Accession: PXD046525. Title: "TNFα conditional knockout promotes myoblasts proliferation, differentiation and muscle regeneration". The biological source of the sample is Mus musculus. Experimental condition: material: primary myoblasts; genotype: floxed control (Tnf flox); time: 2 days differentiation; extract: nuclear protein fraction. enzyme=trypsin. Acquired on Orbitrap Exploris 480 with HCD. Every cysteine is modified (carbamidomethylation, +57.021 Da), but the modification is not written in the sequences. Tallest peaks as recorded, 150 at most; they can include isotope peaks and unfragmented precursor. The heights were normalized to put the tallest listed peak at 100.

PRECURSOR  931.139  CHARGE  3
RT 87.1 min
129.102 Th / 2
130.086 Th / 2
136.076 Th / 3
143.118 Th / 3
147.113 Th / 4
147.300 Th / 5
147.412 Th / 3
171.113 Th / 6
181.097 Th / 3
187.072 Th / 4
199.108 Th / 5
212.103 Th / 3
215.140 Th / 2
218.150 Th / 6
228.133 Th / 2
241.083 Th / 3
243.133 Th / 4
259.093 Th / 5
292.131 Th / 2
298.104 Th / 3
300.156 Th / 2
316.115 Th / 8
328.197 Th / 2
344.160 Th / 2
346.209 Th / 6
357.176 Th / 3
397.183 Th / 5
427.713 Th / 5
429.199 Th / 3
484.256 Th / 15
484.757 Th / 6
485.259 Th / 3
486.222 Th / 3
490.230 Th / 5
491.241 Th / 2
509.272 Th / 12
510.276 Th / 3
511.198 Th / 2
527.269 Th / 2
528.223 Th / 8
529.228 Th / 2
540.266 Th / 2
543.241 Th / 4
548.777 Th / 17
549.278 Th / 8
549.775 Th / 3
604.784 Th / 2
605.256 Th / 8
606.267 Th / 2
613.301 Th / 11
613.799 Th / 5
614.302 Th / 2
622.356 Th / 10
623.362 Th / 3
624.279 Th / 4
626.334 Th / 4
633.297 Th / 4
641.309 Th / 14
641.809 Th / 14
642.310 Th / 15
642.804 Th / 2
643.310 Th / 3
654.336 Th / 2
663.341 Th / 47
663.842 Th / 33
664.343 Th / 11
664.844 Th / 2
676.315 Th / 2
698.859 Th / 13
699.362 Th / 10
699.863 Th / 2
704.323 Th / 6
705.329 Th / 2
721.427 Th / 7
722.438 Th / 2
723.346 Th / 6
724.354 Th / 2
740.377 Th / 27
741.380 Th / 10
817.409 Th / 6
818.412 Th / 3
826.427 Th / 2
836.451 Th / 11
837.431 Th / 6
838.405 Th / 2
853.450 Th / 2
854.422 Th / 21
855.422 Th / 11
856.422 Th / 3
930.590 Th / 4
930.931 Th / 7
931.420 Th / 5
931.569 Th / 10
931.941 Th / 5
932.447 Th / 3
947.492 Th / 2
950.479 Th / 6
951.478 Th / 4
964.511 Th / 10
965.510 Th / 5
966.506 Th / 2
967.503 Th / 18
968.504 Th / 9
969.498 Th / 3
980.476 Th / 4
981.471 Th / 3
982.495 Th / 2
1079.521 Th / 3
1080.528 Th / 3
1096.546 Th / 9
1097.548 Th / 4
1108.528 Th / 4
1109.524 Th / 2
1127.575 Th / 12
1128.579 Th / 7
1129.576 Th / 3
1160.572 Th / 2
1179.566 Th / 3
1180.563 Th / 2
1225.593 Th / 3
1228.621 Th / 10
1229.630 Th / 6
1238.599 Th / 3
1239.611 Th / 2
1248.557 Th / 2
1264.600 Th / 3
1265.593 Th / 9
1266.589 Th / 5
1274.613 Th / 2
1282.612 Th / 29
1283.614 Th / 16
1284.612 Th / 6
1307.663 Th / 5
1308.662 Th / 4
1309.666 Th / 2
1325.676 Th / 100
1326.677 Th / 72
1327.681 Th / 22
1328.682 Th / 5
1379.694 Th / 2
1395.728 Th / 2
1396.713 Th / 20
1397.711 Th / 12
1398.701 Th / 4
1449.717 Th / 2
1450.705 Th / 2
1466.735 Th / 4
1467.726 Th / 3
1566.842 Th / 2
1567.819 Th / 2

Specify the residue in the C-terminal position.
That is lysine (K).

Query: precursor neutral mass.
The neutral mass is 2790.395 Da, from (m/z − 1.00728) × 3.

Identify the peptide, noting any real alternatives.
1. NPNAMLVNLEEGLAPTYQDVLYQAK [confident, 99%]

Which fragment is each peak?
y_1-H2O: 129.10
y_1-NH3: 130.09
imm. Y: 136.08
int GL-CO: 143.12
y_1: 147.11
int GL: 171.11
int PT-H2O: 181.10
int EG: 187.07
int PT: 199.11
b_2: 212.10
int LE-CO: 215.14
y_2: 218.15
int NL: 228.13
int EE-H2O: 241.08
int LE: 243.13
int EE: 259.09
int YQ: 292.13
int EEG-H2O: 298.10
int EGL: 300.16
int EEG: 316.12
y_3-H2O: 328.20
y_3: 346.21
int NLE: 357.18
b_4: 397.18
int LEEG: 429.20
int NLEE: 486.22
int PTYQ: 490.23
y_4: 509.27
y_4 13C: 510.28
b_5-NH3: 511.20
int PNAML: 527.27
b_5: 528.22
b_5 13C: 529.23
int PTYQD: 605.26
y_5: 622.36
y_5 13C: 623.36
b_6-NH3: 624.28
int PNAMLV: 626.33
b_6: 641.31
y_11-H2O 2+: 654.34
y_11 2+: 663.34
y_11 2+ 13C: 663.84
y_11 2+ 13C2: 664.34
y_11 2+ 13C3: 664.84
y_12 2+: 698.86
y_12 2+ 13C: 699.36
y_12 2+ 13C2: 699.86
int PTYQDV: 704.32
int PTYQDV 13C: 705.33
y_6: 721.43
b_7-NH3: 723.35
b_7-NH3 13C: 724.35
b_7: 740.38
b_7 13C: 741.38
a_8: 826.43
y_7: 836.45
b_8: 854.42
b_8 13C: 855.42
b_8 13C2: 856.42
y_8-NH3: 947.49
b_9-NH3: 950.48
b_9-NH3 13C: 951.48
y_8: 964.51
y_8 13C: 965.51
y_8 13C2: 966.51
b_9: 967.50
b_9 13C: 968.50
b_10-NH3: 1079.52
b_10-NH3 13C: 1080.53
b_10: 1096.55
b_10 13C: 1097.55
y_9: 1127.58
y_9 13C: 1128.58
y_9 13C2: 1129.58
b_11: 1225.59
y_10: 1228.62
y_10 13C: 1229.63
b_12-H2O: 1264.60
b_12-NH3: 1265.59
b_12-NH3 13C: 1266.59
b_12: 1282.61
b_12 13C: 1283.61
b_12 13C2: 1284.61
y_11-H2O: 1307.66
y_11-H2O 13C: 1308.66
y_11-H2O 13C2: 1309.67
y_11: 1325.68
y_11 13C: 1326.68
y_11 13C2: 1327.68
y_11 13C3: 1328.68
y_12-NH3: 1379.69
y_12: 1396.71
y_12 13C: 1397.71
b_14-NH3: 1449.72
b_14: 1466.74
b_14 13C: 1467.73

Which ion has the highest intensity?
Assignment for m/z 1325.676: y_11, i.e. the last 11 residues (PTYQDVLYQAK), charge 1+.

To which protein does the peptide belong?
Ras GTPase-activating-like protein IQGAP1 (Iqgap1, Q9JKF1), residues 242 to 266 (other genes whose proteins hold it: 1).